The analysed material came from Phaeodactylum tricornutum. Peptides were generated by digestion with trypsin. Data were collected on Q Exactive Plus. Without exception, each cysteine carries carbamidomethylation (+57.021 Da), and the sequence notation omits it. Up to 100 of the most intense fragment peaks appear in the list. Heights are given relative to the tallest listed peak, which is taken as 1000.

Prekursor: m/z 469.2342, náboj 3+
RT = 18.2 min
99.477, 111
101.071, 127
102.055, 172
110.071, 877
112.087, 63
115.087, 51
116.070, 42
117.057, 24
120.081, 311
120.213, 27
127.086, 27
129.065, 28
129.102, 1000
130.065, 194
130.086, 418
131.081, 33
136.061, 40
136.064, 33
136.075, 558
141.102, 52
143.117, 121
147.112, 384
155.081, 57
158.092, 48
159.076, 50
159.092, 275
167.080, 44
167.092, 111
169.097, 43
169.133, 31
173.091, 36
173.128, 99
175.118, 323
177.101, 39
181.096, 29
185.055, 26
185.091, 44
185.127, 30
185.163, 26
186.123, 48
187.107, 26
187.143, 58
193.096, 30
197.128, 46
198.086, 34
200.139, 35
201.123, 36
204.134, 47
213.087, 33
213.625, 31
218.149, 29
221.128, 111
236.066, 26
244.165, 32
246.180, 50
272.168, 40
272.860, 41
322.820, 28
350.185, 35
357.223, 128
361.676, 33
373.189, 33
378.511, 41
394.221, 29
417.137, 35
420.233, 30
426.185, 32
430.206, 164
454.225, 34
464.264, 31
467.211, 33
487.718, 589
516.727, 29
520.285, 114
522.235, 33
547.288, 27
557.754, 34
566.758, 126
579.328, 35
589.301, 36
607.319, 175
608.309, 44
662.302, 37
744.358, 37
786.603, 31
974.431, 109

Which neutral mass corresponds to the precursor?
With 1.00728 as the proton mass, (m/z − 1.00728) × 3 = 1404.681 Da.

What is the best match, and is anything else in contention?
{"RTVYSHDDWVK": 0.99}

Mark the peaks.
147.11 → y1 +K
246.18 → y2 +V
547.29 → y4 +DW
662.30 → y5 +D
357.22 → b3 +RTV
520.29 → b4 +Y
607.32 → b5 +S
430.21 → b7++ +HD
974.43 → b8 +D
487.72 → b8++
129.10 → y1-H2O
130.09 → y1-NH3
516.73 → y8-NH3++
589.30 → b5-H2O
173.13 → int. TV-CO
201.12 → int. TV
417.14 → int. DDW
110.07 → imm. H
112.09 → imm. R-NH3
136.08 → imm. Y
159.09 → imm. W

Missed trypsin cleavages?
The number of missed sites is 1: after R1.